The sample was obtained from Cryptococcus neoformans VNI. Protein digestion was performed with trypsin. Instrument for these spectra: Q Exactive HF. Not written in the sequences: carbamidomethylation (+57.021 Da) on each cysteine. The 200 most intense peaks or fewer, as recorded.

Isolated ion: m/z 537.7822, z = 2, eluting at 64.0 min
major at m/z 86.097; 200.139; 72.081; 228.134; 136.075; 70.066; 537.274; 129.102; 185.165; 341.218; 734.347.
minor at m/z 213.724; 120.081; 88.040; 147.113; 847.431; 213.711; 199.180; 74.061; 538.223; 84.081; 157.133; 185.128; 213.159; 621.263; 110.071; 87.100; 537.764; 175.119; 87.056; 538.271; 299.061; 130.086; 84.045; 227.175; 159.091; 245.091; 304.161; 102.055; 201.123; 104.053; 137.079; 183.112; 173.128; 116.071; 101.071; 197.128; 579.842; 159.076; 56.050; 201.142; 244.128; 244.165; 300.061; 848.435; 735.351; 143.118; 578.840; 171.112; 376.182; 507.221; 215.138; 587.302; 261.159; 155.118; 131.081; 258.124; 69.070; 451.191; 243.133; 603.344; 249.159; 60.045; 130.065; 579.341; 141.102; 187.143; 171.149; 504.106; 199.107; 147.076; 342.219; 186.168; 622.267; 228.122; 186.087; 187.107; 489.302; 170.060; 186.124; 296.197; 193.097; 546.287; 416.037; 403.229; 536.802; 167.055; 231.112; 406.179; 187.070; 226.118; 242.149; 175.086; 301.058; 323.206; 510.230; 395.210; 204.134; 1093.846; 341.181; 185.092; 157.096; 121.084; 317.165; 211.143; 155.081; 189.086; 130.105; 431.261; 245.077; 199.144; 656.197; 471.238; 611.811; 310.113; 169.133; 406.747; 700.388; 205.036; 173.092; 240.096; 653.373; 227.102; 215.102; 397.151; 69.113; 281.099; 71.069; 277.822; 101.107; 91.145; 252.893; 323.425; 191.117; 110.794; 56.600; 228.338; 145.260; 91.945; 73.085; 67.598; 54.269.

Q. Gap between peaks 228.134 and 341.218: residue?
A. The two peaks differ by 113.084; this matches leucine or isoleucine (L/I), residue mass 113.084.

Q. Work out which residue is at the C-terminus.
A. That is lysine (K).

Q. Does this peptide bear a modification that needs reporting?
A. Negative.

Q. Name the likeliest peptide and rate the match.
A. NLILNMNDK (very strong)

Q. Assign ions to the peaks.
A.
imm K-NH3: 84.081
imm L/I: 86.097
a1: 87.056
imm L/I isotope: 87.100
imm D: 88.040
imm K: 101.107
imm M: 104.053
y1-H2O: 129.102
y1-NH3: 130.086
y1-H2O isotope: 130.105
y1: 147.113
int(LI-CO): 199.180
a2: 200.139
a2 isotope: 201.142
int(LI): 227.175
b2: 228.134
y2-H2O: 244.128
b3-H2O: 323.206
b3: 341.218
b3 isotope: 342.219
y3: 376.182
y4: 507.221
y5: 621.263
y5 isotope: 622.267
y6: 734.347
y6 isotope: 735.351
y7: 847.431
y7 isotope: 848.435

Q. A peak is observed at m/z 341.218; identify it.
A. m/z 341.218 corresponds to b3, i.e. the first 3 residues (NLI), charge 1+.